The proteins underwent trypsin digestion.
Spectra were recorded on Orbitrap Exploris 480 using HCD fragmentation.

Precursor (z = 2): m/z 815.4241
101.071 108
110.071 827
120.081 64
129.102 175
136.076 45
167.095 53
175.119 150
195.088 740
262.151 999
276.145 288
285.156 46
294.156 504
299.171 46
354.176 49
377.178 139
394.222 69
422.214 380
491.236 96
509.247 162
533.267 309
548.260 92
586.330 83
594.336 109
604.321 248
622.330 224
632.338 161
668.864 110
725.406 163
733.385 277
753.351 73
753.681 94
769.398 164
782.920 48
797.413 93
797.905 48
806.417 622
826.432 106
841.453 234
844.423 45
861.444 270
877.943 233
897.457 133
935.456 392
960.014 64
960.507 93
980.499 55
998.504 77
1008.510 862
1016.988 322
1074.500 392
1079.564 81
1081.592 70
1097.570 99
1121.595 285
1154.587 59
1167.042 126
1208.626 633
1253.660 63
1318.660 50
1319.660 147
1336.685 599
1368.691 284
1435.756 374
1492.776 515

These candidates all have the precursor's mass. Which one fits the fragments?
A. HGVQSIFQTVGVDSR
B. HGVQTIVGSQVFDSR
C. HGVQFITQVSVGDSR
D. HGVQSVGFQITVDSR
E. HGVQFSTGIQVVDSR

Best fit: A

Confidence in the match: 0.99
Fragment assignments: 101.071 (immonium Q), 110.071 (immonium H), 120.081 (immonium F), 167.095 (a2), 175.119 (y1), 195.088 (b2), 262.151 (y2), 276.145 (b3-H2O), 285.156 (int GVQ), 294.156 (b3), 377.178 (y3), 394.222 (a4), 422.214 (b4), 491.236 (b5-H2O), 509.247 (b5), 533.267 (y5), 594.336 (a6), 604.321 (b6-H2O), 622.330 (b6), 632.338 (y6), 733.385 (y7), 769.398 (b7), 806.417 (p-H2O++), 844.423 (y8-NH3), 861.444 (y8), 897.457 (b8), 980.499 (b9-H2O), 998.504 (b9), 1008.510 (y9), 1079.564 (b10-H2O), 1097.570 (b10), 1121.595 (y10), 1154.587 (b11), 1208.626 (y11), 1253.660 (b12), 1319.660 (y12-NH3), 1336.685 (y12), 1368.691 (b13), 1435.756 (y13), 1492.776 (y14)